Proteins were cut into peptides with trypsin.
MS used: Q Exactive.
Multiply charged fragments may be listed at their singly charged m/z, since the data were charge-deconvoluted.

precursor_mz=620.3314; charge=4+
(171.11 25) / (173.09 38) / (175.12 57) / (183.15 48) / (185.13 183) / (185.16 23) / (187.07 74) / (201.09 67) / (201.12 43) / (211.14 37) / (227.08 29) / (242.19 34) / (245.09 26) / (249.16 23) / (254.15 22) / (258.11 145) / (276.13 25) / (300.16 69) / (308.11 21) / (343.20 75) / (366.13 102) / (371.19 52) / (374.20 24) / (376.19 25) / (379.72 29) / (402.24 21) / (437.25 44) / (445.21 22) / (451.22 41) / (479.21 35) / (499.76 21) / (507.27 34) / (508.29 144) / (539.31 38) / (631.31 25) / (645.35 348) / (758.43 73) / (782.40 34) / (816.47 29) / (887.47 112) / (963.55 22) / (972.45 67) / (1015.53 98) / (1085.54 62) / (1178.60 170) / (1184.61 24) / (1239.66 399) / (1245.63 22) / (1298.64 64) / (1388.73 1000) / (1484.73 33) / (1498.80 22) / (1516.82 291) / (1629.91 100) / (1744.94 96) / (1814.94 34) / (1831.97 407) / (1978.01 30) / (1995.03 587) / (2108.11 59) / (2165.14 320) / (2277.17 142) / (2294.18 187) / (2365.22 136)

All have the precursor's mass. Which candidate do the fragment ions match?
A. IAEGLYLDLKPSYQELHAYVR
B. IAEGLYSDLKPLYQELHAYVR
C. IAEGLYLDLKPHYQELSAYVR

B. Tally of matched b and y ions: 17 for A, 21 for B and 11 for C.

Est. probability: 0.99
Marked peaks: y11 = 1388.73, y16 = 1995.03, y15 = 1831.97, p++ = 1239.66, y5 = 645.35, y18 = 2165.14, y12 = 1516.82, y19 = 2294.18, b2 = 185.13, y9 = 1178.60, int QE = 258.11, y4 = 508.29, y19-NH3 = 2277.17, y20 = 2365.22, y7 = 887.47, int YSD = 366.13, y13 = 1629.91, y8 = 1015.53, y14 = 1744.94, a4 = 343.20, int EG = 187.07, y6 = 758.43, int EGL = 300.16, int AE = 201.09, y17 = 2108.11, y1 = 175.12, b4 = 371.19, int PL-CO = 183.15, y3 = 437.25, int AE-CO = 173.09, int PL = 211.14, int LYSD = 479.21, int LK = 242.19, y15-NH3 = 1814.94, y16-NH3 = 1978.01, y6++ = 379.72, int GL = 171.11, int PLYQE = 631.31, int PLY = 374.20